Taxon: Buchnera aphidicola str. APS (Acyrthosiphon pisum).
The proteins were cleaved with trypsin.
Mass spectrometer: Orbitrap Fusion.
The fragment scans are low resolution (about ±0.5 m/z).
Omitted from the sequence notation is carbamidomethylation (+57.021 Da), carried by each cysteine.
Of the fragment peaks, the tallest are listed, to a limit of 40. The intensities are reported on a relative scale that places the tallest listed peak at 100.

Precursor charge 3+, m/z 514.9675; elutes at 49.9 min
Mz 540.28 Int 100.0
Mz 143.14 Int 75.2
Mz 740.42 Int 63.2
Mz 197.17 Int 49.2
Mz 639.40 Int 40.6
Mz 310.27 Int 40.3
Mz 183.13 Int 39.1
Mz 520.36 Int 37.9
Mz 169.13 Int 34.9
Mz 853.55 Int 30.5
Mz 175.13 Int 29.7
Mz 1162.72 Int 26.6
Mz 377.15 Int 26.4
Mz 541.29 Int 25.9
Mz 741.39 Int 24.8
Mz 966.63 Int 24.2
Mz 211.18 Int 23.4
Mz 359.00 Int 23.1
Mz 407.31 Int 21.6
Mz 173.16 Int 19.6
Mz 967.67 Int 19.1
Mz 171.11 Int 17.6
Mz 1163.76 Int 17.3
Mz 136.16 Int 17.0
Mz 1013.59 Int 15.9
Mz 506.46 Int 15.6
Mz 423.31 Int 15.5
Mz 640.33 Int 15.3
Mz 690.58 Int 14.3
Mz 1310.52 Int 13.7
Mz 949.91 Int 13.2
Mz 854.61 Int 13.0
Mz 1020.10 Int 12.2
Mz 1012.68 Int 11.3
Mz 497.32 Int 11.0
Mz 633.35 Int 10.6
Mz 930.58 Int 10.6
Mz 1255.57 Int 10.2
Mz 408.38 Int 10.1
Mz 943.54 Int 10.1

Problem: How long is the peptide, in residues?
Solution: A total of 14 residues.

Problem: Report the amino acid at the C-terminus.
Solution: Arginine, written R.

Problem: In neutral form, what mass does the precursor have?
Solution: That works out to 1541.881 Da: (m/z − 1.00728) × 3.

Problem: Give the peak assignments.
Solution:
mz,ion
175.13,y1
377.15,y3
540.28,y4
639.40,y5
740.42,y6
853.55,y7
966.63,y8
1162.72,y10
171.11,b2
690.58,b7
143.14,a2
136.16,Y immonium
541.29,y4 M+1
640.33,y5 M+1
741.39,y6 M+1
854.61,y7 M+1
967.67,y8 M+1
1163.76,y10 M+1

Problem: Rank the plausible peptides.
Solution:
- GLPIPVIITVYSDR (0.99)